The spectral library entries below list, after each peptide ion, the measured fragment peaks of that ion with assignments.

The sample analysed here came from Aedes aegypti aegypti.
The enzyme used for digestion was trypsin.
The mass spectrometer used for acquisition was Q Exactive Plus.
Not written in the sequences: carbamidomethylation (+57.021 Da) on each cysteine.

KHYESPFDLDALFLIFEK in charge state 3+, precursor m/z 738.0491
moz = 110.072 intensity = 12 ann = imm(H)
moz = 115.087 intensity = 9
moz = 120.081 intensity = 61 ann = imm(F)
moz = 129.102 intensity = 26 ann = y1-H2O
moz = 130.086 intensity = 16 ann = y1-NH3
moz = 136.076 intensity = 19 ann = imm(Y)
moz = 147.113 intensity = 35 ann = y1
moz = 157.133 intensity = 8
moz = 199.180 intensity = 11 ann = int(LI-CO)
moz = 201.123 intensity = 26 ann = int(DL-CO)
moz = 215.102 intensity = 8
moz = 217.133 intensity = 17 ann = int(PF-CO)
moz = 227.175 intensity = 10 ann = int(LI)
moz = 229.118 intensity = 29 ann = int(DL)
moz = 231.124 intensity = 23
moz = 233.164 intensity = 25 ann = int(LF-CO)
moz = 245.128 intensity = 11 ann = int(PF)
moz = 258.144 intensity = 24 ann = y2-H2O
moz = 261.159 intensity = 43 ann = int(LF)
moz = 266.161 intensity = 20 ann = b2
moz = 276.155 intensity = 26 ann = y2
moz = 277.118 intensity = 12 ann = int(FE)
moz = 300.155 intensity = 24 ann = int(LDA)
moz = 328.189 intensity = 12
moz = 332.197 intensity = 13 ann = int(ALF)
moz = 344.143 intensity = 10 ann = int(DLD)
moz = 360.154 intensity = 47 ann = int(PFD)
moz = 362.674 intensity = 11 ann = b6-H2O^2
moz = 371.679 intensity = 25 ann = b6^2
moz = 374.243 intensity = 33 ann = int(LFL)
moz = 390.203 intensity = 9 ann = int(IFE)
moz = 423.223 intensity = 92 ann = y3
moz = 429.228 intensity = 12 ann = b3
moz = 431.217 intensity = 16
moz = 445.220 intensity = 9
moz = 445.280 intensity = 10 ann = int(ALFL)
moz = 447.184 intensity = 12 ann = int(SPFD)
moz = 447.227 intensity = 10
moz = 502.726 intensity = 72 ann = b8^2
moz = 536.308 intensity = 62 ann = y4
moz = 558.268 intensity = 19 ann = b4
moz = 559.271 intensity = 23 ann = b9^2
moz = 560.316 intensity = 16
moz = 588.264 intensity = 16 ann = int(PFDLD)
moz = 607.778 intensity = 8 ann = b10-H2O^2
moz = 616.781 intensity = 54 ann = b10^2
moz = 627.287 intensity = 13 ann = b5-H2O
moz = 645.298 intensity = 39 ann = b5
moz = 649.391 intensity = 55 ann = y5
moz = 652.299 intensity = 29 ann = b11^2
moz = 673.396 intensity = 8
moz = 675.297 intensity = 8
moz = 708.843 intensity = 11 ann = b12^2
moz = 796.459 intensity = 100 ann = y6
moz = 874.475 intensity = 8
moz = 889.417 intensity = 17 ann = b7
moz = 909.544 intensity = 43 ann = y7
moz = 980.581 intensity = 31 ann = y8
moz = 1004.444 intensity = 57 ann = b8
moz = 1034.549 intensity = 15
moz = 1095.606 intensity = 45 ann = y9
moz = 1232.557 intensity = 11 ann = b10
moz = 1303.593 intensity = 22 ann = b11
moz = 1323.717 intensity = 9 ann = y11
How sure: 99%

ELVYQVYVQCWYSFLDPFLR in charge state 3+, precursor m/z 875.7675
moz = 101.071 intensity = 5 ann = imm(Q)
moz = 110.072 intensity = 3
moz = 120.081 intensity = 17 ann = imm(F)
moz = 129.102 intensity = 2
moz = 130.065 intensity = 10
moz = 132.081 intensity = 3
moz = 133.043 intensity = 7 ann = imm(C(cam))
moz = 136.076 intensity = 39 ann = imm(Y)
moz = 159.092 intensity = 47 ann = imm(W)
moz = 175.119 intensity = 11 ann = y1
moz = 197.128 intensity = 3
moz = 200.139 intensity = 4 ann = int(QV-CO)
moz = 207.113 intensity = 4 ann = int(SF-CO)
moz = 215.139 intensity = 13 ann = a2
moz = 221.190 intensity = 4
moz = 225.123 intensity = 2 ann = b2-H2O
moz = 228.134 intensity = 7 ann = int(QV)
moz = 233.164 intensity = 3
moz = 235.107 intensity = 3 ann = int(SF)
moz = 235.144 intensity = 5 ann = int(VY-CO)
moz = 243.134 intensity = 19 ann = b2
moz = 245.129 intensity = 2 ann = int(PF)
moz = 263.139 intensity = 7 ann = int(VY)
moz = 289.096 intensity = 5 ann = int(QC)
moz = 292.129 intensity = 13 ann = int(YQ)
moz = 319.122 intensity = 7 ann = int(CW-CO)
moz = 322.154 intensity = 3
moz = 324.191 intensity = 4 ann = b3-H2O
moz = 342.202 intensity = 11 ann = b3
moz = 347.117 intensity = 6 ann = int(CW)
moz = 388.166 intensity = 2 ann = int(VQC)
moz = 391.197 intensity = 14 ann = int(VYQ)
moz = 419.170 intensity = 2
moz = 458.146 intensity = 3
moz = 487.254 intensity = 3 ann = b4-H2O
moz = 490.263 intensity = 4 ann = int(VYQV)
moz = 505.264 intensity = 4 ann = b4
moz = 510.179 intensity = 2 ann = int(CWY)
moz = 515.298 intensity = 4 ann = y4-NH3
moz = 520.237 intensity = 2
moz = 532.324 intensity = 100 ann = y4
moz = 551.229 intensity = 2 ann = int(YVQC)
moz = 604.334 intensity = 3
moz = 615.311 intensity = 3 ann = b5-H2O
moz = 633.324 intensity = 6 ann = b5
moz = 647.351 intensity = 16 ann = y5
moz = 653.331 intensity = 3
moz = 704.391 intensity = 2
moz = 714.381 intensity = 6 ann = b6-H2O
moz = 715.374 intensity = 4
moz = 732.392 intensity = 13 ann = b6
moz = 760.435 intensity = 16 ann = y6
moz = 895.454 intensity = 9 ann = b7
moz = 907.502 intensity = 16 ann = y7
moz = 909.492 intensity = 2
moz = 976.522 intensity = 2
moz = 977.509 intensity = 2
moz = 994.533 intensity = 46 ann = b8
moz = 1122.580 intensity = 3 ann = b9
moz = 1157.598 intensity = 23 ann = y9
moz = 1282.612 intensity = 4 ann = b10
moz = 1343.684 intensity = 7 ann = y10
moz = 1503.709 intensity = 5 ann = y11
moz = 1631.761 intensity = 2 ann = b12
How sure: 99%